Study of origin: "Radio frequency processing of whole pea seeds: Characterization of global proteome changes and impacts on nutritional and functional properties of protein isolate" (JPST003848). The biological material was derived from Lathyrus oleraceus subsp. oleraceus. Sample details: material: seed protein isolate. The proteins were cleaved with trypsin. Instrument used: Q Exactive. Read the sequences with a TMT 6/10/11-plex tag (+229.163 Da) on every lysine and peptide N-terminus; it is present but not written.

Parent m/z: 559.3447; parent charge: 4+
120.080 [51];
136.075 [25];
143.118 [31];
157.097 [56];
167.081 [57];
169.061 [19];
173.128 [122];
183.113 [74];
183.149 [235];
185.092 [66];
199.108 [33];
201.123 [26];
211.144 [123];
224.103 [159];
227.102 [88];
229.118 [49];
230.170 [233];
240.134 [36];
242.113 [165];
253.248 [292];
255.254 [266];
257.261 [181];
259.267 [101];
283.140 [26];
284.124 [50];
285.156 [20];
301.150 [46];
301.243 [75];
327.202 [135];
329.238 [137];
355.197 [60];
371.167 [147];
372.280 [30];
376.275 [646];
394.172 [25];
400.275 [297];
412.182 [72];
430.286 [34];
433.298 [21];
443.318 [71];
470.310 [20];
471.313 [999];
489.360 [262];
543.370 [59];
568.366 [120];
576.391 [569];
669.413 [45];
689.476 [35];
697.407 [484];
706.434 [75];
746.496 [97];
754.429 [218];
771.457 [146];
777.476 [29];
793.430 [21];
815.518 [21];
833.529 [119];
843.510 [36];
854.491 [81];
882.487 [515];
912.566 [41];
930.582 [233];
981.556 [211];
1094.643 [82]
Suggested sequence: VAAPEGQVLPIPSGISLK
Match confidence: 99%
Chemical formula: C97[13C]8H178N22[15N]2O28
Calculated mass: 2233.3451 Da
Precursor mass error: +2.0 ppm
Matched intensity: 79%
Protein's organism: Pisum sativum
Measured neutral mass: 2233.350 Da
Order not shown by the fragments: P10-I11
Labelled peaks:
int. PS-CO 157.097
int. PS-H2O 167.081
int. IS-CO 173.128
int. IS-H2O 183.113
int. LP-CO 183.149
int. PS 185.092
int. PE-CO 199.108
int. IS 201.123
int. LP 211.144
int. PSG-H2O 224.103
int. PE 227.102
cleaved tag 230.170
int. AAP 240.134
int. PSG 242.113
int. PEG 284.124
int. GQV 285.156
a1 301.243
b1 329.238
int. IPSG 355.197
a2 372.280
y1 376.275
b2 400.275
int. PEGQ 412.182
a3 443.318
b3 471.313
y2 489.360
b4 568.366
y3 576.391
a5 669.413
y4 689.476
b5 697.407
y5 746.496
b6 754.429
y6-H2O 815.518
y6 833.529
a7 854.491
b7 882.487
y7-H2O 912.566
y7 930.582
b8 981.556
b9 1094.643